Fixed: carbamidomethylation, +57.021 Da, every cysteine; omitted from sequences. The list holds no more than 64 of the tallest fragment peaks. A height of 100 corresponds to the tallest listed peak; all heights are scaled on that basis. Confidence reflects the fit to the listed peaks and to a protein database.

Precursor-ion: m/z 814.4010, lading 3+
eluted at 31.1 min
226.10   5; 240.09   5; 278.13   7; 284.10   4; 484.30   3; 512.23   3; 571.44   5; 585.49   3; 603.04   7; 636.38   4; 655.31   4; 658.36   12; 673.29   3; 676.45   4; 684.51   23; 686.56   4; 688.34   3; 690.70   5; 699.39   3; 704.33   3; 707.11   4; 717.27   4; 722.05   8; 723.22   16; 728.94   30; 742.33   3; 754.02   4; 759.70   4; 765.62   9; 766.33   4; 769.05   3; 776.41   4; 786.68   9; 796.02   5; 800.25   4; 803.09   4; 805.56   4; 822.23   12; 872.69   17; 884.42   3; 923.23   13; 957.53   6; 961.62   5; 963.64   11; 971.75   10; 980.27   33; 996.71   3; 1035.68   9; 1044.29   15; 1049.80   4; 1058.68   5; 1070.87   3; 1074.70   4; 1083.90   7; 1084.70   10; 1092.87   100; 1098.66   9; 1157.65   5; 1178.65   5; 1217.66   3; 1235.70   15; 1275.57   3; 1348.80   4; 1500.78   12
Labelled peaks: 240.09 -> b2-H2O; 571.44 -> y10 2+; 684.51 -> y6; 686.56 -> y12 2+; 722.05 -> y13 2+; 728.94 -> y20 3+; 765.62 -> y21-H2O 3+; 786.68 -> y14 2+; 822.23 -> y15 2+ or b15 2+; 872.69 -> y16 2+; 923.23 -> y17 2+; 980.27 -> y18 2+; 1044.29 -> y19 2+; 1084.70 -> y9 or b20 2+; 1092.87 -> y20 2+
Match: (+42.01)-SQPQNTTAEATEGREDPILSVR (prob. 0.99)
Modified residues: acetylation on the N-terminus
Elemental formula: C100H165N31O40
Precursor error: -0.8 ppm
Matched intensity: 53%
Bonds covered: 10 of 21
Neutral mass: 2440.181 Da
Order not fixed by the main ion series: S1-Q2, T7-A8, T11-E12, G13-D16, P17-R22

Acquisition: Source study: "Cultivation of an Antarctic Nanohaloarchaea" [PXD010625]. Proteolysis: trypsin. The mass spectrometer was Orbitrap Fusion Lumos. Fragment tolerance: 0.5 m/z.